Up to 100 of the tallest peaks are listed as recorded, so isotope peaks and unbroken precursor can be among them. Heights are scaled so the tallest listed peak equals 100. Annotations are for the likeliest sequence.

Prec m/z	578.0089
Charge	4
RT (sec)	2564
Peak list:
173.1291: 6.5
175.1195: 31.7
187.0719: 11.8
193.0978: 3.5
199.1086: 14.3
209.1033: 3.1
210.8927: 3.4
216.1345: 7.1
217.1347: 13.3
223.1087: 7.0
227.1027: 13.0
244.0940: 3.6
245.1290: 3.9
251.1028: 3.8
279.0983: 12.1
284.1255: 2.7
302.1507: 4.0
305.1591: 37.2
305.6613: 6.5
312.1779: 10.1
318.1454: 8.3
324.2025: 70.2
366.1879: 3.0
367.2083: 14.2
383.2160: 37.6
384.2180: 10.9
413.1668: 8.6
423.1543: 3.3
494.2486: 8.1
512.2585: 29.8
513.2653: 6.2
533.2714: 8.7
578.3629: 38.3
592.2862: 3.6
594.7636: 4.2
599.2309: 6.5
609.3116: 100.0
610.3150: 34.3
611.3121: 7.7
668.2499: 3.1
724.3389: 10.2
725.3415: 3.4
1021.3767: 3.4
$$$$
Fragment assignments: 175.1195 y1 +R, 312.1779 y2 +H, 383.2160 y3 +A, 512.2585 y4 +E, 609.3116 y5 +P, 305.1591 y5^2+, 724.3389 y6 +D, 245.1290 b2 +FP, 302.1507 b3 +G, 366.1879 y3-17, 494.2486 y4-18, 592.2862 y5-17, 217.1347 a2, 187.0719 internal EG, 199.1086 internal PE-28, 209.1033 internal AH, 216.1345 internal SK, 223.1087 internal YS-28, 227.1027 internal PE, 244.0940 internal GEG, 251.1028 internal YS, 279.0983 internal YD, 284.1255 internal PEG, 318.1454 internal PGY, 413.1668 internal PEGE, 423.1543 internal GSYD, 533.2714 internal PGYSK, 599.2309 internal PEGEGE, 305.6613 y5^2+ M+1, 384.2180 y3 M+1, 513.2653 y4 M+1, 610.3150 y5 M+1, 725.3415 y6 M+1
Proposed sequence: FPGYSKPEGEGEGSYDPEAHR
Conf.: probable, 90%
Theoretical neutral mass: 2308.0033 Da; Bond coverage: 8 of 20; Species: Toxoplasma gondii; Order taken from the database: F1-P2, Y4-Y15

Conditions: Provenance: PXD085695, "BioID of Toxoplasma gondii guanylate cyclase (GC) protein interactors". The origin of the sample is Toxoplasma gondii RH. Conditions of this sample: strain: RH; material: tachyzoites (purified from human foreskin fibroblasts); treatment: biotin 160 µM; time: 18 h; medium: D10 medium on human foreskin fibroblasts; extract: streptavidin pull-down of biotinylated proteins, on-bead trypsin digest. Digestion: trypsin. The data come from Q Exactive.